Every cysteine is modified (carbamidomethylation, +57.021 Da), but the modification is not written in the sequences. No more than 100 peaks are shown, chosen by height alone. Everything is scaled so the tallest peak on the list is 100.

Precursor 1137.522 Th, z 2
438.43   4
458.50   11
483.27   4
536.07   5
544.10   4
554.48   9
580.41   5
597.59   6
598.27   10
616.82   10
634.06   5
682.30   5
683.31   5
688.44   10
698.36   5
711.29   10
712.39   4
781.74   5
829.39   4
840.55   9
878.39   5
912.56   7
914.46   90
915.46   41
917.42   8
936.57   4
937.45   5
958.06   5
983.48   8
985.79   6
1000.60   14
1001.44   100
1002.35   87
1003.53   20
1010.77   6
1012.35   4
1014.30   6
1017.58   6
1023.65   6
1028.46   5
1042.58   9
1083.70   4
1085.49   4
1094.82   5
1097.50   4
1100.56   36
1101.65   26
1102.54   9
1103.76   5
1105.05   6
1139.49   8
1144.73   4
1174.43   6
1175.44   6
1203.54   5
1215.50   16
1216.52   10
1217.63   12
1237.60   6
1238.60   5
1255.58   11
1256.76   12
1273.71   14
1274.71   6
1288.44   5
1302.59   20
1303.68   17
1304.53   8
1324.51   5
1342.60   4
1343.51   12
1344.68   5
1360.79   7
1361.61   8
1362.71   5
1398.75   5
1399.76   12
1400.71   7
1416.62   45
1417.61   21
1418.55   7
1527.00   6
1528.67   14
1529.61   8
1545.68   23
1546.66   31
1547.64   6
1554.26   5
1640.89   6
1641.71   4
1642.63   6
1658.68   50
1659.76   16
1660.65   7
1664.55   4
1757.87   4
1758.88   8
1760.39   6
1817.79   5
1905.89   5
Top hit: AAGDTTVIENSDVSPETESSEK[Label:13C(6)15N(2)]
Probability: 99%
Runners-up: none close
PTMs: a heavy SILAC label on K22 | Monoisotopic mass: 2273.0274 Da | Organism: Homo sapiens | Order not shown by the fragments: A1-T6, P15-E16, T17-K22
Annotation: 598.27 b7-H2O+ | 688.44 y6+ | 711.29 b8-H2O+ | 840.55 b9-H2O+ | 914.46 y8+ | 915.46 y8+ 13C | 983.48 y9-H2O+ | 1001.44 y9+ | 1042.58 b11-NH3+ | 1100.56 y10+ | 1101.65 y10+ 13C | 1174.43 b12+ | 1215.50 y11+ | 1216.52 y11+ 13C | 1255.58 b13-H2O+ | 1273.71 b13+ | 1274.71 b13+ 13C | 1302.59 y12+ | 1303.68 y12+ 13C | 1342.60 b14-H2O+ | 1416.62 y13+ | 1417.61 y13+ 13C | 1528.67 y14-NH3+ | 1529.61 y14-NH3+ 13C | 1545.68 y14+ | 1658.68 y15+ | 1659.76 y15+ 13C | 1757.87 y16+

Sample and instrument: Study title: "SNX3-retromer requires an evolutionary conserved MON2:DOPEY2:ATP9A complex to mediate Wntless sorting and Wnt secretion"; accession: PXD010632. Source organism: Homo sapiens. Experimental condition: strain: RPE-1; material: cell lysate; extract: GFP nanotrap immunoprecipitation; silac channels: GFP (light), GFP-SNX3 (medium), GFP-SNX12 (heavy). Protein cleavage by trypsin. Fragment spectra were generated by CID and measured on LTQ Orbitrap Velos. Fragment m/z values are accurate only to about 0.5.